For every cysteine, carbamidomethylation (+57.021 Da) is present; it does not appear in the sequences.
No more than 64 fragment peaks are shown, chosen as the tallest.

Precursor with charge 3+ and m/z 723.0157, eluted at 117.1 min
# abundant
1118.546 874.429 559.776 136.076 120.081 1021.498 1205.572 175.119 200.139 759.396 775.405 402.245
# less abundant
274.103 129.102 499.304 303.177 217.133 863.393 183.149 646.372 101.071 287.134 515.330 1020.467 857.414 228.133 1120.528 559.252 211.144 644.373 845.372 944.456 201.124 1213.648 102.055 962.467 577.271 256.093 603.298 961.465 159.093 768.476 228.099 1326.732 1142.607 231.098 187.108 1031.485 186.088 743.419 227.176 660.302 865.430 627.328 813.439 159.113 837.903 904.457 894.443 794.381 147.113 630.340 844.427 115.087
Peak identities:
- y1+, 175.119
- y2+, 303.177
- y3+, 402.245
- y4+, 515.330
- y5+, 644.373
- y6+, 759.396
- y7+, 874.429
- y8+, 1021.498
- y9+, 1118.546
- y9++, 559.776
- y10+, 1205.572
- y10++, 603.298
- b3+, 274.103
- b6+, 577.271
- b9+, 863.393
- b10+, 962.467
- y7-NH3+, 857.414
- y16-NH3++, 865.430
- b3-H2O+, 256.093
- b6-H2O+, 559.252
- b7-H2O+, 660.302
- b9-H2O+, 845.372
- b10-H2O+, 944.456
- b11-H2O+, 1031.485
- internal VS-CO, 159.113
- internal GQ, 186.088
- internal VS, 187.108
- internal QV-CO, 200.139
- internal VT, 201.124
- internal QV, 228.133
- internal TGQ, 287.134
- Q immonium, 101.071
- E immonium, 102.055
- F immonium, 120.081
Ranked matches:
- DGTFGVTGQVSPFDDELVQR	0.99
Chemical formula: C94H143N25O34
Calculated mass: 2166.0229 Da
Share of listed intensity explained: 64%
Bond coverage: 13 of 19
Precursor neutral mass: 2166.025 Da
Residues the ladder does not order: D1-T3, F4-V6, T7-Q9

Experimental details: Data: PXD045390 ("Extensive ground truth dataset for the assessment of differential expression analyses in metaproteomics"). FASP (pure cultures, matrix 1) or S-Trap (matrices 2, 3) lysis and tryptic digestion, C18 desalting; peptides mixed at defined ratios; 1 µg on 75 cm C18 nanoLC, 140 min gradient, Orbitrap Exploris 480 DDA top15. Digestion enzyme: trypsin. How were the spectra acquired? On Orbitrap Exploris 480, using HCD.